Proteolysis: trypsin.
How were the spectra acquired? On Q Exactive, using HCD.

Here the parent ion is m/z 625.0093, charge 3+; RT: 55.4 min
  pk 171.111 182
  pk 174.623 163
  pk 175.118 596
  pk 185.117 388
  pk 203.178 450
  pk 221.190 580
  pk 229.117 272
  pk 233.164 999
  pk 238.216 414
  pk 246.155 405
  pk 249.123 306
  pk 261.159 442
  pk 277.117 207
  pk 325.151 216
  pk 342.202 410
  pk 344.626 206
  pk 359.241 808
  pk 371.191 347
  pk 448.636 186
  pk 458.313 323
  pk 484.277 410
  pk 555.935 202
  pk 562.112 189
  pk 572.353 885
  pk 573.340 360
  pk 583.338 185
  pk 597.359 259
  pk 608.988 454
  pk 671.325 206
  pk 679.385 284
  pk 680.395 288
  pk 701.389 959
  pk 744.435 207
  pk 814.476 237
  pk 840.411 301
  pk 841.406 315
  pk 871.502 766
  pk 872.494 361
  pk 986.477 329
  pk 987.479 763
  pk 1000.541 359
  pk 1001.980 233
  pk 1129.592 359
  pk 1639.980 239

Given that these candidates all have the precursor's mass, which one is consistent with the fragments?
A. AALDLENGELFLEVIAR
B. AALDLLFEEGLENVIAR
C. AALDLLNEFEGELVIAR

B: AALDLLFEEGLENVIAR. b and y ion matches: 6 for A, 14 for B and 7 for C.

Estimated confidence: confident, 99%
Matched peaks: 175.118 is y1; 246.155 is y2; 359.241 is y3; 458.313 is y4; 572.353 is y5; 701.389 is y6; 814.476 is y7; 871.502 is y8; 1000.541 is y9; 1129.592 is y10; 371.191 is b4; 484.277 is b5; 597.359 is b6; 744.435 is b7; 171.111 is int. GL; 229.117 is int. LD; 233.164 is int. LF-CO; 249.123 is int. FE-CO; 261.159 is int. LF; 277.117 is int. FE; 342.202 is int. LDL